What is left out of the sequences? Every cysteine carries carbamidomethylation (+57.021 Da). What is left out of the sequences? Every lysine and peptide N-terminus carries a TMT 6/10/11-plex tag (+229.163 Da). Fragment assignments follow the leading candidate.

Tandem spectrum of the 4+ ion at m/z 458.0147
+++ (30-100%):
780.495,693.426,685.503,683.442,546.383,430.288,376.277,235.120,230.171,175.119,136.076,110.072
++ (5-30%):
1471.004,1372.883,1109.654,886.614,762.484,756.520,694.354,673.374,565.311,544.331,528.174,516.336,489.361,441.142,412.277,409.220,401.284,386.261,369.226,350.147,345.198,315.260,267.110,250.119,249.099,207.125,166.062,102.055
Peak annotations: {"230.171": "cleaved tag", "546.383": "y3", "683.442": "y4", "376.277": "y1", "136.076": "imm(Y)", "110.072": "imm(H)", "780.495": "y5", "430.288": "b2", "235.120": "PH internal", "544.331": "b3", "102.055": "imm(E)", "315.260": "a1", "489.361": "y2", "412.277": "b2-H2O", "207.125": "PH-CO internal", "673.374": "b4", "516.336": "a3"}
Proposed peptide: ISNENYVPHGLK - 99%
Calculated mass: 1828.0249 Da
Precursor mass error: +2.6 ppm
Bond coverage: 8 of 11
Protein's organism: Homo sapiens
Order not fixed by the main ion series: I1-S2, N5-V7

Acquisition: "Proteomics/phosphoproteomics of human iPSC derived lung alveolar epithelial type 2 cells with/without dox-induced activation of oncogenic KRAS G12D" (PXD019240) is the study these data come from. Sample organism: Homo sapiens. Conditions of this sample: strain: iPSC line with NKX2-1 GFP and SFTPC tdTomato reporters; material: iPSC-derived alveolar epithelial type 2 cells; genotype: doxycycline-inducible KRAS G12D in AAVS1; extract: whole proteome; tmt mix: doxycycline vs vehicle. Proteins were subjected to digestion with trypsin. Tandem mass spectra were obtained on Q Exactive HF-X. Where isotope peaks gave a fragment's charge, it was converted to its singly charged m/z.